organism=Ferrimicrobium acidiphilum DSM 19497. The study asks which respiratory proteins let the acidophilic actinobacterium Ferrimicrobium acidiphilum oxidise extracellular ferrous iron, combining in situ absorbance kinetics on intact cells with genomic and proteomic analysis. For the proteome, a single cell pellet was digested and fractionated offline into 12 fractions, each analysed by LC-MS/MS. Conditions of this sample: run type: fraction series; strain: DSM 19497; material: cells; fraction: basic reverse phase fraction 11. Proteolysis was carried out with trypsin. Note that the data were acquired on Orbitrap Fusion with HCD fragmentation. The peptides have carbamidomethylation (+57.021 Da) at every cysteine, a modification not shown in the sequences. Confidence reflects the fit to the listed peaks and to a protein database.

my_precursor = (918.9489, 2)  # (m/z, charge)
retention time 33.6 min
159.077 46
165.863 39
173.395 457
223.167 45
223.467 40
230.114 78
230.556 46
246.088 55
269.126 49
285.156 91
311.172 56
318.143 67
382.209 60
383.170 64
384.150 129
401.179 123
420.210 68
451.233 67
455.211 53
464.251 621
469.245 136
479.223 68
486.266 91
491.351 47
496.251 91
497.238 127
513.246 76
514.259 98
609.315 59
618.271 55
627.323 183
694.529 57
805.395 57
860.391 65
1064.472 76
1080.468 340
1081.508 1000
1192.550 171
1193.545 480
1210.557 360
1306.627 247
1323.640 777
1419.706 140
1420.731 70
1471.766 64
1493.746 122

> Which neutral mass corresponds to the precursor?
1835.883 Da, obtained as 2 × (m/z − 1.00728).

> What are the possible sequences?
* SAANGIIEPNGWYPGYK (confidence 99%)

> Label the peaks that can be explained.
1081.508 [y9] | 1323.640 [y11] | 464.251 [y4] | 1210.557 [y10] | 1192.550 [y10-18] | 1419.706 [y12-17] | 384.150 [b5-17] | 497.238 [b6-17] | 401.179 [b5] | 1493.746 [y13] | 514.259 [b6] | 486.266 [a6] | 285.156 [internal NGI] | 496.251 [b6-18] | 230.114 [b3] | 318.143 [internal YPG] | 383.170 [b5-18] | 618.271 [internal PNGWY] | 269.126 [internal PNG] | 159.077 [b2]

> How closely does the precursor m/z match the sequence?
Using the theoretical m/z of 918.9494, one obtains an error of -0.5 ppm.

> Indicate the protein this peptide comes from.
Leucine-binding protein domain-containing protein (FEAC_09740, A0A0D8FYA6), residues 298 to 314.

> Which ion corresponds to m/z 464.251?
At m/z 464.251 the ion is y4, which denotes the last 4 residues (PGYK), charge 1+.

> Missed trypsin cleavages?
Missed cleavages: none.